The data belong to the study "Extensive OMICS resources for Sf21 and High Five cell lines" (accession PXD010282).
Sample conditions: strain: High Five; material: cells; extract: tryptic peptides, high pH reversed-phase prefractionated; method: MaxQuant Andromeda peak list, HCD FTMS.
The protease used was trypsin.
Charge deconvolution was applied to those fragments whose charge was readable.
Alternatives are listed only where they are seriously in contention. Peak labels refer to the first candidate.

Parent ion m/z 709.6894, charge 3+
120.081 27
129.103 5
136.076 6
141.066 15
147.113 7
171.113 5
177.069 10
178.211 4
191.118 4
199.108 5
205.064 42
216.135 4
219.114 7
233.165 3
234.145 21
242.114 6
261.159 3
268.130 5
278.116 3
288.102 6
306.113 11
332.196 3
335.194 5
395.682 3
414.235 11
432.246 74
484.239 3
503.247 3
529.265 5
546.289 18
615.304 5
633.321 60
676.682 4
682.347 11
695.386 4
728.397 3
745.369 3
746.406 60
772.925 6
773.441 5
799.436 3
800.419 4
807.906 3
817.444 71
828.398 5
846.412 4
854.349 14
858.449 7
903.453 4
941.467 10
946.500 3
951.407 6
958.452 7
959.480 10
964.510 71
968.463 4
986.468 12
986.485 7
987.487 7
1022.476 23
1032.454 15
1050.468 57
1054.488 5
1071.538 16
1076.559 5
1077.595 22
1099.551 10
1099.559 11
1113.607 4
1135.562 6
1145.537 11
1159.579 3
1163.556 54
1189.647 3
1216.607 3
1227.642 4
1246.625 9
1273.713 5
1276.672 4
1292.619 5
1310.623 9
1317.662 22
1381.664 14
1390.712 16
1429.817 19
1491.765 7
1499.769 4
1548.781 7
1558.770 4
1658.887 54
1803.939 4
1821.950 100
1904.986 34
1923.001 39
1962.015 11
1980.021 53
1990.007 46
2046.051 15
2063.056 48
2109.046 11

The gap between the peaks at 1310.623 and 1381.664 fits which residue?
The gap is 71.041, which matches alanine (A), residue mass 71.037.

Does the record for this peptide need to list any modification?
Yes: oxidation on M1.

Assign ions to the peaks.
147.113 (y1+ +K), 234.145 (y2+ +S), 335.194 (y3+ +T), 432.246 (y4+ +P), 546.289 (y5+ +N), 633.321 (y6+ +S), 746.406 (y7+ +L), 817.444 (y8+ +A), 964.510 (y9+ +F), 1077.595 (y10+ +I), 1273.713 (y12+ +PV), 1429.817 (y13+ +R), 772.925 (y14++ +D), 1658.887 (y15+ +N), 1821.950 (y16+ +Y), 1923.001 (y17+ +T), 1980.021 (y18+ +G), 205.064 (b2+ +M(ox)G), 306.113 (b3+ +T), 854.349 (b7+), 951.407 (b8+ +P), 1050.468 (b9+ +V), 1163.556 (b10+ +I), 1310.623 (b11+ +F), 1381.664 (b12+ +A), 129.103 (y1-H2O+), 216.135 (y2-H2O+), 414.235 (y4-H2O+), 529.265 (y5-NH3+), 728.397 (y7-H2O+), 799.436 (y8-H2O+), 800.419 (y8-NH3+), 946.500 (y9-H2O+), 1803.939 (y16-H2O+), 1904.986 (y17-H2O+), 1962.015 (y18-H2O+), 141.066 (b2-CH4SO+), 242.114 (b3-CH4SO+), 288.102 (b3-H2O+), 986.468 (b9-CH4SO+), 1032.454 (b9-H2O+), 1099.559 (b10-CH4SO+), 1145.537 (b10-H2O+), 1246.625 (b11-CH4SO+), 1292.619 (b11-H2O+), 1317.662 (b12-CH4SO+), 177.069 (a2+), 278.116 (a3+), 1022.476 (a9+), 1135.562 (a10+), 171.113 (int(PT-CO)), 191.118 (int(FA-CO)), 199.108 (int(PT)), 219.114 (int(FA)), 233.165 (int(IF-CO)), 261.159 (int(IF)), 332.196 (int(IFA)), 120.081 (Imm-F), 136.076 (Imm-Y)

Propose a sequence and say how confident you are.
  M(ox)GTYNDRPVIFALSNPTSK: 0.99

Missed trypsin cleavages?
Zero.

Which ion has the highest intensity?
m/z 1821.950 is identified as y16+, representing the last 16 residues (YNDRPVIFALSNPTSK), charge 1+.

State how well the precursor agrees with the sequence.
The m/z should be 709.6895 in theory, so the error is -0.1 ppm.

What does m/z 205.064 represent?
m/z 205.064 = b2+; the first 2 residues (MG), charge 1+.